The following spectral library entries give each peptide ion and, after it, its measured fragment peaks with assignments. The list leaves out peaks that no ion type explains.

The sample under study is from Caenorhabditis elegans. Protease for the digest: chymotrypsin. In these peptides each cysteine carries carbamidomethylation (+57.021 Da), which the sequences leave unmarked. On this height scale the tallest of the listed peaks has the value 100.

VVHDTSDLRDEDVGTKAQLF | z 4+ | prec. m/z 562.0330
166.087	100	y1
171.149	25	a2
199.144	9	b2
279.171	9	y2
318.194	8	b3-18
336.204	32	b3
451.232	15	b4
754.341	23	b7
764.433	10	y7
1267.596	8	b11
1382.627	74	b12
1481.695	16	b13
1538.718	19	b14
1621.757	30	b15-18
Estimated probability: 0.99

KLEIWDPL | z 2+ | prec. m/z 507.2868
101.108	1	a1
132.102	1	y1
159.092	6	Imm-W
185.092	6	internal-DP-28
213.087	4	internal-DP
214.191	2	a2
215.139	4	internal-LE-28
224.176	3	b2-18
229.155	100	y2
242.186	4	b2
243.134	8	internal-LE
300.171	2	internal-IW
302.114	6	internal-WD
326.171	1	y3-18
343.234	1	a3
344.182	6	y3
353.218	8	b3-18
356.218	3	internal-LEI
371.229	11	b3
411.203	1	internal-EIW-18
415.198	4	internal-IWD
429.213	1	internal-EIW
456.318	8	a4
466.303	2	b4-18
484.313	12	b4
544.241	3	internal-EIWD
642.398	5	a5
652.382	2	b5-18
670.393	8	b5
757.424	4	a6
767.408	3	b6-18
785.419	38	b6
Estimated probability: 0.99